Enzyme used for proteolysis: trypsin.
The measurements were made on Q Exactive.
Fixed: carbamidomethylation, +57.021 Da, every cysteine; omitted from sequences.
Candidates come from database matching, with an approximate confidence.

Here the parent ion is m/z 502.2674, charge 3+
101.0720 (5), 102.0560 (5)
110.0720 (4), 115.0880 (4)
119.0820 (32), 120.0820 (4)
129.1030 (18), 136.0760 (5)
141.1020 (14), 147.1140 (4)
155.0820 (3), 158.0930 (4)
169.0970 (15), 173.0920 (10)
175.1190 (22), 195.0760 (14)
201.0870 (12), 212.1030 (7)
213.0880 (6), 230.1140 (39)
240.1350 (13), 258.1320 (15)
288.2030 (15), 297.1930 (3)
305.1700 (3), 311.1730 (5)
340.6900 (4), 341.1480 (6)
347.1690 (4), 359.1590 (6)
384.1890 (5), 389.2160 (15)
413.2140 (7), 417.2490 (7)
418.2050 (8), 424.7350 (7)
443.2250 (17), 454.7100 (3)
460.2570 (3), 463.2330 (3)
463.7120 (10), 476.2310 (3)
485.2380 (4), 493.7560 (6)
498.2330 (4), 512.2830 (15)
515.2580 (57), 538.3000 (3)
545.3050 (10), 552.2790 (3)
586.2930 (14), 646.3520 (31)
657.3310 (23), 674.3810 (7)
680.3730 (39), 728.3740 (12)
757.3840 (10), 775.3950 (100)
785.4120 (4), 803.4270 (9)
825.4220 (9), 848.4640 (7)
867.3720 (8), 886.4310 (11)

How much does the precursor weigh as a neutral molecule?
The m/z less the proton mass (1.00728), all multiplied by 3, is 1503.780 Da.

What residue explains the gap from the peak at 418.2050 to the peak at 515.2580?
The peaks are 97.0530 apart, matching proline (P) with residue mass 97.0528.

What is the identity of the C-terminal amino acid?
Arginine (R)

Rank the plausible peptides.
KPASGAPAPAAAPAGDR, probability 99%

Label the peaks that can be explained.
mz,ion
175.12,y1
347.17,y3
418.21,y4
515.26,y5
258.13,y5²⁺
586.29,y6
657.33,y7
728.37,y8
825.42,y9
413.21,y9²⁺
297.19,b3
512.28,b6
305.17,b7²⁺
680.37,b8
340.69,b8²⁺
389.22,b9²⁺
848.46,b10
424.74,b10²⁺
460.26,b11²⁺
158.09,y1-NH3
498.23,y5-NH3
552.28,y13-H2O²⁺
240.14,internal-APA
311.17,internal-APAA
341.15,internal-PAGD
384.19,internal-PASGA

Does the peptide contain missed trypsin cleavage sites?
It has none.